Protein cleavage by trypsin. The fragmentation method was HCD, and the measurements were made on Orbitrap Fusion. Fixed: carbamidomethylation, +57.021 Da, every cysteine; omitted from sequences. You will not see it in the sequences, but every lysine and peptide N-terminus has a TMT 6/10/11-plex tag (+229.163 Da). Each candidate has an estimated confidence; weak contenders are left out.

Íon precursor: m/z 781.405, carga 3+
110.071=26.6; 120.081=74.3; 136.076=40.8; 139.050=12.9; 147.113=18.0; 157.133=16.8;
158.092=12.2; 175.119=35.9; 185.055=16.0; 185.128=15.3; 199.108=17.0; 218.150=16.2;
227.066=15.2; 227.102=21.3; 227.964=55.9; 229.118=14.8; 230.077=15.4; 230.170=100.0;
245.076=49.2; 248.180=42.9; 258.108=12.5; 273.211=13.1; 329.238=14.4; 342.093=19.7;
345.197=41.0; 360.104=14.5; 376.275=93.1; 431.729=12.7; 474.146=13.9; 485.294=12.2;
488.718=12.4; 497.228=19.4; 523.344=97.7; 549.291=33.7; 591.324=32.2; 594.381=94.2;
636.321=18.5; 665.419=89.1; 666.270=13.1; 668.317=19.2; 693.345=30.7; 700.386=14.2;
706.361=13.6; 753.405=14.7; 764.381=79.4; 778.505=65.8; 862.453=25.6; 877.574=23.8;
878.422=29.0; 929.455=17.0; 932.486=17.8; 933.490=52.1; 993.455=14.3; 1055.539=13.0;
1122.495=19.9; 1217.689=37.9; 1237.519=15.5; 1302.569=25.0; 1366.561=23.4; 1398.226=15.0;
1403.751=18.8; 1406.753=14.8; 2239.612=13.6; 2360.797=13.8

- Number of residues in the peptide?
  It contains 18 residues.

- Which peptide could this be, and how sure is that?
  M(+15.99)ATSGANDEDEVVIAAFK - 99%

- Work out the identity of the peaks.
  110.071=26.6 unassigned; 120.081=74.3 F immonium; 136.076=40.8 unassigned; 139.050=12.9 unassigned; 147.113=18.0 unassigned; 157.133=16.8 int(IA-CO);
158.092=12.2 unassigned; 175.119=35.9 unassigned; 185.055=16.0 unassigned; 185.128=15.3 int(IA); 199.108=17.0 unassigned; 218.150=16.2 unassigned;
227.066=15.2 int(DE-H2O); 227.102=21.3 unassigned; 227.964=55.9 unassigned; 229.118=14.8 int(EV); 230.077=15.4 int(ND); 230.170=100.0 intact tag;
245.076=49.2 int(DE); 248.180=42.9 unassigned; 258.108=12.5 unassigned; 273.211=13.1 unassigned; 329.238=14.4 unassigned; 342.093=19.7 int(DED-H2O);
345.197=41.0 unassigned; 360.104=14.5 int(DED); 376.275=93.1 y1; 431.729=12.7 unassigned; 474.146=13.9 int(NDED); 485.294=12.2 b3-CH4SO;
488.718=12.4 unassigned; 497.228=19.4 unassigned; 523.344=97.7 y2; 549.291=33.7 b3; 591.324=32.2 unassigned; 594.381=94.2 y3;
636.321=18.5 b4; 665.419=89.1 y4; 666.270=13.1 unassigned; 668.317=19.2 unassigned; 693.345=30.7 b5; 700.386=14.2 b6-CH4SO;
706.361=13.6 unassigned; 753.405=14.7 unassigned; 764.381=79.4 b6; 778.505=65.8 y5; 862.453=25.6 unassigned; 877.574=23.8 y6;
878.422=29.0 b7; 929.455=17.0 b8-CH4SO; 932.486=17.8 unassigned; 933.490=52.1 unassigned; 993.455=14.3 b8; 1055.539=13.0 unassigned;
1122.495=19.9 b9; 1217.689=37.9 unassigned; 1237.519=15.5 b10; 1302.569=25.0 b11-CH4SO; 1366.561=23.4 b11; 1398.226=15.0 unassigned;
1403.751=18.8 unassigned; 1406.753=14.8 unassigned; 2239.612=13.6 unassigned; 2360.797=13.8 unassigned

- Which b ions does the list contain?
  b3, b4, b5, b6, b7, b8, b9, b10 and b11.

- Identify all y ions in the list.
  y1, y2, y3, y4, y5 and y6.